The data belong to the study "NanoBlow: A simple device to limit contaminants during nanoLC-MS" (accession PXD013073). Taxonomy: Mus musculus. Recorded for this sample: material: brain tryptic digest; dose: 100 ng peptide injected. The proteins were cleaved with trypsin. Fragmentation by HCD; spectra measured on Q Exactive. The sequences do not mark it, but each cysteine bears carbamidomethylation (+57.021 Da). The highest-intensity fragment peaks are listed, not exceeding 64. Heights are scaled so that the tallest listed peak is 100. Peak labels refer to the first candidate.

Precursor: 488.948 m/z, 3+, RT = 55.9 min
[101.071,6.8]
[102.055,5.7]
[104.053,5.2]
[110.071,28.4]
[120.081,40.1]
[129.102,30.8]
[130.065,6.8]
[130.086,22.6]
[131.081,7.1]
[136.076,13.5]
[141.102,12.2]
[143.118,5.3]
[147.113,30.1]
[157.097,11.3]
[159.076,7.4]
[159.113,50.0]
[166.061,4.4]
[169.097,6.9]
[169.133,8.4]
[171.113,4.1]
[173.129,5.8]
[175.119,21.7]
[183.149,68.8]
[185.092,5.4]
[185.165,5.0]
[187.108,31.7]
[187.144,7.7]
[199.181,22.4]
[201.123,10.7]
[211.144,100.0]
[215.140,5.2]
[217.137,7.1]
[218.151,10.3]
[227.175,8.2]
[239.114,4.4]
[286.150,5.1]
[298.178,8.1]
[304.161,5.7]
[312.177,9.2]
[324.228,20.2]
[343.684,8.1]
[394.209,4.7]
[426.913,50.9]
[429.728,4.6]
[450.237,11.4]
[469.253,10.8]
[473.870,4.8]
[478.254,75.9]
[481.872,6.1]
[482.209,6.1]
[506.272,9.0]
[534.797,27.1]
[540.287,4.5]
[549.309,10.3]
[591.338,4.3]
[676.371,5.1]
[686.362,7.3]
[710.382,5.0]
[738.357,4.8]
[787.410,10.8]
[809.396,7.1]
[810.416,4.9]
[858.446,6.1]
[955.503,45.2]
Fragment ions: 211.144 PL internal, 478.254 y9++, 183.149 PL-CO internal, 426.913 y12+++, 159.113 a2, 955.503 y9, 187.108 b2, 129.102 y1-H2O, 147.113 y1, 110.071 Imm-H, 534.797 y10++, 130.086 y1-NH3, 199.181 LL-CO internal, 324.228 PLL internal, 450.237 y4, 157.097 SP-CO internal, 469.253 y9-H2O++, 787.410 y7, 201.123 y2-NH3, 218.151 y2, 549.309 y5, 506.272 PATHV internal, 227.175 LL internal, 298.178 SPL internal, 343.684 y6++, 686.362 y6, 169.097 b2-H2O, 858.446 y8, 185.092 SP internal, 104.053 Imm-M, 394.209 y7++, 429.728 y8++, 239.114 TH internal, 591.338 y11++
Candidates:
1. VSPLLPATHVTMAK, very high
Elemental formula: C66H113N17O18S | Explained intensity: 76% | Organism: Mus musculus | Observed mass: 1463.822 Da | Order not fixed by the main ion series: V1-S2, T11-M12